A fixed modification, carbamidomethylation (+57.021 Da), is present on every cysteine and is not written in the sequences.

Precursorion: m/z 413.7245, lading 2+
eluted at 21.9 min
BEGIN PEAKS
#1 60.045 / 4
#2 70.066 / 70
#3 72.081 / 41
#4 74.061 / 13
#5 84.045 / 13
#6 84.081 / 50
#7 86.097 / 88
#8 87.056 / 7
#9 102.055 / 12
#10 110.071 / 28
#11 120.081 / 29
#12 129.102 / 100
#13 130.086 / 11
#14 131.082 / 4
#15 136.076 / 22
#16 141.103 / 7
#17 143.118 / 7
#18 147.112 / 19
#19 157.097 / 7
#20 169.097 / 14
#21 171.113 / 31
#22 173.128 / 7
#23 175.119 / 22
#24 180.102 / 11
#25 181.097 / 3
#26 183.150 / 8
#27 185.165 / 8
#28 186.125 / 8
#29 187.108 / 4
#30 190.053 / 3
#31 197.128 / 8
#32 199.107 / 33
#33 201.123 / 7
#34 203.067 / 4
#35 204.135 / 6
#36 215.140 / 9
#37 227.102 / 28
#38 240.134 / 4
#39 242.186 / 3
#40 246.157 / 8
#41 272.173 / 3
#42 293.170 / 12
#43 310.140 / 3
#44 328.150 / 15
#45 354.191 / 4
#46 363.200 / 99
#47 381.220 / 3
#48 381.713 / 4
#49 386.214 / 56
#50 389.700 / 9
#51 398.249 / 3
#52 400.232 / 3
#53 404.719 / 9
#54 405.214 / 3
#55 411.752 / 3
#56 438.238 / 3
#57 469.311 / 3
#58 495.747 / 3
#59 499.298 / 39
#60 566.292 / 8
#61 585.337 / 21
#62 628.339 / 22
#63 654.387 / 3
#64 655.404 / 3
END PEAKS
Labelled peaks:
* 175.119 = y1+
* 272.173 = y2+
* 386.214 = y4+
* 499.298 = y5+
* 628.339 = y6+
* 363.200 = y7++
* 199.107 = b2+
* 328.150 = b3+
* 354.191 = y7-H2O++
* 181.097 = b2-H2O+
* 310.140 = b3-H2O+
* 74.061 = a1+
* 171.113 = a2+
* 404.719 = parent-H2O++
* 405.214 = parent-NH3++
* 227.102 = int PE
* 70.066 = Imm-P
* 84.045 = Imm-E-H2O
* 86.097 = Imm-L/I
* 102.055 = Imm-E
Candidates: {"TPEIGGPR": "99%"}
PTMs: none | Chemical formula: C35H59N11O12 | Explained intensity: 52% | Bonds covered: 6 of 7 | Protein match: Fatty acid desaturase domain-containing protein (100114730, A0A7M7T994) | Position in protein: 288-295 | Species: Nasonia vitripennis | Precursor neutral mass: 825.434 Da

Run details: Source organism: Nasonia vitripennis. Protein cleavage by trypsin. Recorded on Q Exactive HF.